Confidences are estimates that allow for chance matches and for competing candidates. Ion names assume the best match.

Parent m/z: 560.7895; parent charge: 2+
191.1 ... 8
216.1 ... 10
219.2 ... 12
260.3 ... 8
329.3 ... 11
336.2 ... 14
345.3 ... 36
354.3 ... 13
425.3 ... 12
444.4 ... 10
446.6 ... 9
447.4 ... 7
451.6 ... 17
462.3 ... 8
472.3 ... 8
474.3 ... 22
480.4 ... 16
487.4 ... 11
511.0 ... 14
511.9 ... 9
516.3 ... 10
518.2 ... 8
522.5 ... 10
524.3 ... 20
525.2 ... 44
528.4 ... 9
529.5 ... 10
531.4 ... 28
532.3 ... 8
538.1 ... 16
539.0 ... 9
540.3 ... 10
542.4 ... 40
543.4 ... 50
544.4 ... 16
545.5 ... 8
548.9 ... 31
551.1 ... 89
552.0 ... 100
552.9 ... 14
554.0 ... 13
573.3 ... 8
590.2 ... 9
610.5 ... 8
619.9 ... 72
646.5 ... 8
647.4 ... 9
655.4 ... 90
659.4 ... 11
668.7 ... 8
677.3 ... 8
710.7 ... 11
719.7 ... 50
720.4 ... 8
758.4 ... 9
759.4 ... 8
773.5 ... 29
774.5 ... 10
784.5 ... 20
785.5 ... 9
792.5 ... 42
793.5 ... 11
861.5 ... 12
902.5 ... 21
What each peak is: {"345.3": "y3", "444.4": "y4", "531.4": "y5", "659.4": "y6", "773.5": "y7", "902.5": "y8", "487.4": "y9^2+", "219.2": "b2", "462.3": "b4", "590.2": "b5", "677.3": "b6", "573.3": "b5-NH3", "758.4": "b7-H2O", "191.1": "a2", "552.0": "precursor-H2O^2+", "532.3": "y5 M+1", "774.5": "y7 M+1"}
Possible sequences:
1) FAENQSVGLR | 99%
Modified residues: none
Monoisotopic mass: 1119.5673 Da
Explained intensity: 26%
Cleavages seen: 7 of 9
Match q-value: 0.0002
Measured neutral mass: 1119.564 Da
Residues whose order the peaks leave open: G8-R10

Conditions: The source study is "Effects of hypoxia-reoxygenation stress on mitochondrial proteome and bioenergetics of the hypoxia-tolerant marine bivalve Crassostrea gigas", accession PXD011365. Taxonomy: Magallana gigas. The sample: material: gill mitochondria; extract: phosphoprotein-enriched mitochondrial proteins. Peptides were generated by digestion with trypsin. Fragmentation | CID. Fragment m/z values are accurate only to about 0.5.